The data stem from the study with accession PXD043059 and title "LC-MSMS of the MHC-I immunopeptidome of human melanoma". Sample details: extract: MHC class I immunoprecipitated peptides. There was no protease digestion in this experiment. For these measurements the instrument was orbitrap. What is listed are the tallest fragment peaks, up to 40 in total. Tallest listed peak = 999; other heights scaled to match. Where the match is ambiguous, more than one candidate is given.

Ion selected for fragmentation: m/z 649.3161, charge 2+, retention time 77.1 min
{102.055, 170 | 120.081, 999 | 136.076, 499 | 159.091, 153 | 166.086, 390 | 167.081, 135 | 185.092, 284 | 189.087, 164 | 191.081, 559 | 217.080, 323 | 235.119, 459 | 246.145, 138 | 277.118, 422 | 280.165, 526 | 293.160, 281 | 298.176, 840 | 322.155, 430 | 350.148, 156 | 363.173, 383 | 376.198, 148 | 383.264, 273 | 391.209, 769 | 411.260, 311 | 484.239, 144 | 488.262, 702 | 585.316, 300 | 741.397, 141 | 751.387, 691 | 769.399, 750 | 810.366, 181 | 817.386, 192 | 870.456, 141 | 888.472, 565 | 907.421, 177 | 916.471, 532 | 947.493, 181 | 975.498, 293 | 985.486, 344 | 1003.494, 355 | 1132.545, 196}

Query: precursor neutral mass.
A neutral mass of 1296.618 Da follows from (m/z − 1.00728) × 2.

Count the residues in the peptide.
The peptide has 11 residues.

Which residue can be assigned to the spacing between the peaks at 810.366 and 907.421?
Observed 97.055, residue mass 97.053, matched to proline (P).

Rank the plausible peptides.
RYAPPPSFSEF
How sure: 0.99
Close rivals: none in contention

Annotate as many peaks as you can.
166.09 y1, 810.37 y7, 907.42 y8, 391.21 b3, 488.26 b4, 585.32 b5, 293.16 b5++, 769.40 b7, 916.47 b8, 1003.49 b9, 1132.55 b10, 277.12 y2-H2O, 751.39 b7-H2O, 376.20 b7-H2O++, 985.49 b9-H2O, 888.47 a8, 167.08 PS-H2O internal, 185.09 PS internal, 189.09 SE-CO internal, 217.08 SE internal, 102.06 Imm-E, 120.08 Imm-F, 136.08 Imm-Y

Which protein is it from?
Zinc finger CCCH domain-containing protein 7A (ZC3H7A, Q8IWR0), residues 334 to 344.

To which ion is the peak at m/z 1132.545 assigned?
At m/z 1132.545: b10, corresponding to the first 10 residues (RYAPPPSFSE), charge 1+.

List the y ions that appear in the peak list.
y1, y7 and y8.